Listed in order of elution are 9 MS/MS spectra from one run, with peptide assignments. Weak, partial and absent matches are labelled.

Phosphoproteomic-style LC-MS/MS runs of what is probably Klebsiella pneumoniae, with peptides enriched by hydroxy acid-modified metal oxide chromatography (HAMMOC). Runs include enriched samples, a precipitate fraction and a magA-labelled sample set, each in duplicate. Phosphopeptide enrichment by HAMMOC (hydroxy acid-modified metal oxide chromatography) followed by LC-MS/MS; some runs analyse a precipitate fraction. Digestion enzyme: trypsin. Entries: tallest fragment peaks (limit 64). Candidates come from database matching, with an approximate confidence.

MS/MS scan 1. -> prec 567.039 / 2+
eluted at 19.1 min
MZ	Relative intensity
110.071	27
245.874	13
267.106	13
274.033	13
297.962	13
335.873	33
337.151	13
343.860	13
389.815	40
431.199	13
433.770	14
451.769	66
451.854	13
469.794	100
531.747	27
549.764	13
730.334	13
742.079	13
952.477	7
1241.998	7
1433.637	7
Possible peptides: not identified
Neutral mass: 1132.063 Da

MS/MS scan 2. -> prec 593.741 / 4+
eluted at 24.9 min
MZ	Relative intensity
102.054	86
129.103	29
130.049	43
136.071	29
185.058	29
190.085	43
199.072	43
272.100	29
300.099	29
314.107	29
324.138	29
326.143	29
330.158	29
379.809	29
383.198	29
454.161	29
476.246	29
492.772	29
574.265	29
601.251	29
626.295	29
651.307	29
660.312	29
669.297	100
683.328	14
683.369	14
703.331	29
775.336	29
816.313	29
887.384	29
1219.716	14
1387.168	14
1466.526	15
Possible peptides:
1. ERREDFANETADDSEAGDSEE	possible
Neutral mass: 2370.935 Da
Interpreted peaks: b9++ = 574.265, b11++ +TA = 660.312, b13++ +DD = 775.336, y1-H2O+ = 130.049, b5-NH3+ = 669.297, b7-NH3+ = 887.384, b11-H2O++ = 651.307, a1+ = 102.054

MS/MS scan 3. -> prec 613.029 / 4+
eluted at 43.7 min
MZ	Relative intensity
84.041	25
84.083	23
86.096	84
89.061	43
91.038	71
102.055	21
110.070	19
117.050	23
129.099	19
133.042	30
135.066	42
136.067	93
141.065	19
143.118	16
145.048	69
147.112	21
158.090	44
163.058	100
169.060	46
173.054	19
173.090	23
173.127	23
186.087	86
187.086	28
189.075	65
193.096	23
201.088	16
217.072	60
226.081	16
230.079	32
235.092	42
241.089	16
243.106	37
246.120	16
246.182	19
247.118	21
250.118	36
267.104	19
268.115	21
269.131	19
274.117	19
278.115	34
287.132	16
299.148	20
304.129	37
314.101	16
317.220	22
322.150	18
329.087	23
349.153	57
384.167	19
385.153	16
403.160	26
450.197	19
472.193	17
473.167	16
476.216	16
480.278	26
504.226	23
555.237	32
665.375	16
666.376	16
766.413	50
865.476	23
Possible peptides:
1. NAGYTVDGGM[Oxidation]AEEC[Carbamidomethyl]IVTANYAVK	probable
PTMs: oxidation on M10 and carbamidomethylation on C14
Neutral mass: 2448.087 Da
Interpreted peaks: y1+ +K = 147.112, y2+ +V = 246.182, y3+ +A = 317.220, y4+ +Y = 480.278, y6+ +AN = 665.375, y7+ +T = 766.413, y8+ +V = 865.476, b2+ +NA = 186.087, b3+ +G = 243.106, y1-H2O+ = 129.099, b2-NH3+ = 169.060, b3-NH3+ = 226.081, a2+ = 158.090, int DGG = 230.079, int TAN = 287.132, int ANY = 349.153, int EC[Carbamidomethyl]I-H2O = 385.153, int EC[Carbamidomethyl]I = 403.160, int TANY = 450.197, immonium K-NH3 = 84.083, immonium L/I = 86.096, immonium E = 102.055, immonium C(cam) = 133.042, b2+ isotope = 187.086

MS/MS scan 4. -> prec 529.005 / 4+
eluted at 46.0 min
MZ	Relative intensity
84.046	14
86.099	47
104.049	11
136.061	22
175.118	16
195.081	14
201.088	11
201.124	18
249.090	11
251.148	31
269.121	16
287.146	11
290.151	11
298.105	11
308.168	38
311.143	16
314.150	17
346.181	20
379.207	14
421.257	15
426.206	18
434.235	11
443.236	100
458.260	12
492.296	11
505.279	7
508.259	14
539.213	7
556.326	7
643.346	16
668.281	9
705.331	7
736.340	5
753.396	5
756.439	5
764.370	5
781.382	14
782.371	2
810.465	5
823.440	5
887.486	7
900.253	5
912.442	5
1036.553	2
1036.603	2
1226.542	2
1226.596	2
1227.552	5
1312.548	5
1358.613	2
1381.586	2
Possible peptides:
1. IHGLAEC[Carbamidomethyl]MQGEMISLPGNR	confident
PTMs: carbamidomethylation on C7
Neutral mass: 2111.991 Da
Interpreted peaks: y1+ +R = 175.118, y3+ +GN = 346.181, y4+ +P = 443.236, y5+ +L = 556.326, y6+ +S = 643.346, y7+ +I = 756.439, y8+ +M = 887.486, b2+ +IH = 251.148, b3+ +G = 308.168, b4+ +L = 421.257, b5+ +A = 492.296, b7+ +EC[Carbamidomethyl] = 781.382, b8+ +M = 912.442, b11+ +QGE = 1226.542, y4-NH3+ = 426.206, b3-H2O+ = 290.151, int AE = 201.088, int IS = 201.124, int PGN = 269.121, int HGLA = 379.207, immonium E-H2O = 84.046, immonium L/I = 86.099

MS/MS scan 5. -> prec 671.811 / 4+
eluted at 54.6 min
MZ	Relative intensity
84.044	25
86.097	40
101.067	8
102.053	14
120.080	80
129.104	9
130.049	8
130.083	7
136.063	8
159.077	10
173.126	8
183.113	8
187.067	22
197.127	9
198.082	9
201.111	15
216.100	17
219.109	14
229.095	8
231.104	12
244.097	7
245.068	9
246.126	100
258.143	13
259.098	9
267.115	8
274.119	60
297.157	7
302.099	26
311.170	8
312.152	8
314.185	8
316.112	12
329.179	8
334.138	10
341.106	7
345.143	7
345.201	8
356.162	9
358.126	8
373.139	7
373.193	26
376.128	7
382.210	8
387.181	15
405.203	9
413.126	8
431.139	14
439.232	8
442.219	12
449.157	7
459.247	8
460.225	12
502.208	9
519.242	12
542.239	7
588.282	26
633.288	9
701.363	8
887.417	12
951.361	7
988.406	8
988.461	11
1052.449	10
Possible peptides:
1. C[Carbamidomethyl]IVSQLAFADGEEIVTGNM[Oxidation]NNEEK	probable
PTMs: carbamidomethylation on C1 and oxidation on M19
Neutral mass: 2683.215 Da
Interpreted peaks: y3+ +EEK = 405.203, y4+ +N = 519.242, y5+ +N = 633.288, y8+ +GNM[Oxidation] = 951.361, y9+ +T = 1052.449, b2+ +C[Carbamidomethyl]I = 274.119, b3+ +V = 373.193, b4+ +S = 460.225, b5+ +Q = 588.282, b6+ +L = 701.363, y1-H2O+ = 129.104, y1-NH3+ = 130.083, y2-H2O+ = 258.143, y3-H2O+ = 387.181, y4-NH3+ = 502.208, b4-H2O+ = 442.219, a2+ = 246.126, a3+ = 345.201, int TG = 159.077, int SQ = 216.100, int NN = 229.095, int NE = 244.097, int EE = 259.098, int DGE = 302.099, int SQL-H2O = 311.170, int GEE = 316.112, int SQL = 329.179, int FAD = 334.138, int NEE = 373.139, int NM[Oxidation]N = 376.128, int DGEE = 431.139, immonium E-H2O = 84.044, immonium L/I = 86.097, immonium E = 102.053, immonium F = 120.080

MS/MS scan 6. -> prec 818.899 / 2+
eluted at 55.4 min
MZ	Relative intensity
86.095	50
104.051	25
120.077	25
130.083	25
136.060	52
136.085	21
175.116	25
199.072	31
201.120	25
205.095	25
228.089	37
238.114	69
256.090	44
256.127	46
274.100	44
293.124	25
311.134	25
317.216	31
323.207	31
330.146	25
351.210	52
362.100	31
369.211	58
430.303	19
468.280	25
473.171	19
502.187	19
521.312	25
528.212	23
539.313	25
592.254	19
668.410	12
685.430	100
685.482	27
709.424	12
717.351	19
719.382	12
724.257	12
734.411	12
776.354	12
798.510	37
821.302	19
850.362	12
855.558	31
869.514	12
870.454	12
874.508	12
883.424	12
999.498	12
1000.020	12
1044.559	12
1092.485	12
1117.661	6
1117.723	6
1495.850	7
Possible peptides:
1. DGTMDDFGIPASIVAK	probable
PTMs: none
Neutral mass: 1635.783 Da
Interpreted peaks: y3+ +VAK = 317.216, y4+ +I = 430.303, y7+ +PAS = 685.430, y8+ +I = 798.510, y9+ +G = 855.558, y11+ +DF = 1117.661, b3+ +DGT = 274.100, y1-NH3+ = 130.083, y2-NH3+ = 201.120, y7-NH3+ = 668.410, b3-H2O+ = 256.090, b8-H2O+ = 821.302, int PAS-H2O = 238.114, int PAS = 256.127, int MDD = 362.100, int IPAS = 369.211, int PASIV = 468.280, int PASIVA = 539.313, immonium L/I = 86.095, immonium M = 104.051

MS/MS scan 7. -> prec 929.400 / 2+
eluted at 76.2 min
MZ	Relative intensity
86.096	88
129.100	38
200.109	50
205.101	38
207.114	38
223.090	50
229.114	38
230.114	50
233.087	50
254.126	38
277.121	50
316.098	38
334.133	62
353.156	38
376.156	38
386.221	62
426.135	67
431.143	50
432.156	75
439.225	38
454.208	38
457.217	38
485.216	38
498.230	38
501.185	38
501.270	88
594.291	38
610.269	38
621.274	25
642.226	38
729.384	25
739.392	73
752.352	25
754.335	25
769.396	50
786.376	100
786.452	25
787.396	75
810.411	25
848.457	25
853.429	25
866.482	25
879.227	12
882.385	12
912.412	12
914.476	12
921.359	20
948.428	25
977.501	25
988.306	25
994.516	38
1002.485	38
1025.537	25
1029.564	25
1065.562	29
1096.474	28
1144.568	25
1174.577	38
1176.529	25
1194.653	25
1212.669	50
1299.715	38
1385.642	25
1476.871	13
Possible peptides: no confident match
Neutral mass: 1856.785 Da

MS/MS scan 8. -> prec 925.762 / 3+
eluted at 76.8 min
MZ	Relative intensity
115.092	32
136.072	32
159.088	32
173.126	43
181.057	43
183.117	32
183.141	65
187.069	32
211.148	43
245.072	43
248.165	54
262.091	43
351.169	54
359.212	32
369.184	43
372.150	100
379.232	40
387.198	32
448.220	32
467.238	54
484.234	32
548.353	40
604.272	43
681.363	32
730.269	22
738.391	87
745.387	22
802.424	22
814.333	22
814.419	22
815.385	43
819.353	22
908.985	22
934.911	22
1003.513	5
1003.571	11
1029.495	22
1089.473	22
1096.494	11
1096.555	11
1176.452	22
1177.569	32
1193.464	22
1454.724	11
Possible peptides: no confident match
Neutral mass: 2774.264 Da

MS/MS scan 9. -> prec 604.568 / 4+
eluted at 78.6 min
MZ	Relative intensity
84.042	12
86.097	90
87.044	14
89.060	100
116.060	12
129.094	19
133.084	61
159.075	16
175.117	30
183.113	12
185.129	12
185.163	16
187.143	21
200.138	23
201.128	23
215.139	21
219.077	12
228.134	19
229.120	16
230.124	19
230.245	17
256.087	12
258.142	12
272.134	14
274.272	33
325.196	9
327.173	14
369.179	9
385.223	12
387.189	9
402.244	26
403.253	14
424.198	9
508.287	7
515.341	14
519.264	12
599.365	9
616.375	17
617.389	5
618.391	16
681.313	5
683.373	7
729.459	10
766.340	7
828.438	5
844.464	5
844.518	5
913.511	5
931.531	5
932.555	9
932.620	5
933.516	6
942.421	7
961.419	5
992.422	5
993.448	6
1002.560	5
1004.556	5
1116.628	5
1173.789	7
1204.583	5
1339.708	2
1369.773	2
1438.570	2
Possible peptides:
1. NINADMATGAIEVLASDLTIINR	probable
PTMs: none
Neutral mass: 2414.243 Da
Interpreted peaks: y1+ +R = 175.117, y3+ +IN = 402.244, y4+ +I = 515.341, y5+ +T = 616.375, y6+ +L = 729.459, y7+ +D = 844.464, y8+ +S = 931.531, y9+ +A = 1002.560, b2+ +NI = 228.134, y2-NH3+ = 272.134, y3-NH3+ = 385.223, y5-NH3+ = 599.365, y8-H2O+ = 913.511, b10-NH3+ = 942.421, a2+ = 200.138, int LASD = 387.189, immonium E-H2O = 84.042, immonium L/I = 86.097, y3+ isotope = 403.253